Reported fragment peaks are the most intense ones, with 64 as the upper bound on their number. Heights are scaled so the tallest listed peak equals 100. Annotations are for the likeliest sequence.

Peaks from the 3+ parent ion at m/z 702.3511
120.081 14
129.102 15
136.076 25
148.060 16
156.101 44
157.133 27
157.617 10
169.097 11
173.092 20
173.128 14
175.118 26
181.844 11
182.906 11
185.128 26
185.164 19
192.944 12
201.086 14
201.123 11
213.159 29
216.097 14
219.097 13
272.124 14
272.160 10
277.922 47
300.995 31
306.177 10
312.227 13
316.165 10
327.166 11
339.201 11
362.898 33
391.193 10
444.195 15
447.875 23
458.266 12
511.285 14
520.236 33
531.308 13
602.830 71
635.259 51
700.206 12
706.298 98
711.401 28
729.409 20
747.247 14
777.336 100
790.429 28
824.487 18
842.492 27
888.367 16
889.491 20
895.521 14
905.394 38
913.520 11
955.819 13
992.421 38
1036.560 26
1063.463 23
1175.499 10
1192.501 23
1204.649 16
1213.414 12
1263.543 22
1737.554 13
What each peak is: [(157.133, "a2"), (173.092, "int(AT)"), (175.118, "y1"), (185.128, "b2"), (201.086, "int(AE)"), (216.097, "int(SQ)"), (272.124, "int(AEA)"), (272.160, "int(AK[+72.0211])"), (339.201, "b4-H2O"), (391.193, "y3"), (444.195, "y8-H2O 2+"), (511.285, "b6-H2O"), (520.236, "y4"), (635.259, "y5"), (706.298, "y6"), (711.401, "b7-H2O"), (729.409, "b7"), (777.336, "y7"), (824.487, "b8-H2O"), (842.492, "b8"), (888.367, "y8-NH3"), (895.521, "b9-H2O"), (905.394, "y8"), (992.421, "y9"), (1063.463, "y10"), (1192.501, "y11"), (1263.543, "y12")]
Rank 1: LATATAK[+72.0211]LAEASQAADESER, good
Theoretical neutral mass: 2104.0284 Da
Intensity explained: 52%
Observed mass: 2104.031 Da

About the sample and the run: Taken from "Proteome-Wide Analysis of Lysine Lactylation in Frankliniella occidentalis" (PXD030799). The sample comes from Frankliniella sp. BIOUG14947-G11. Sample conditions: material: whole insect; extract: anti-lactyllysine immunoaffinity enrichment. Digestion was done with trypsin. Note that the data were acquired on Q Exactive HF with HCD fragmentation.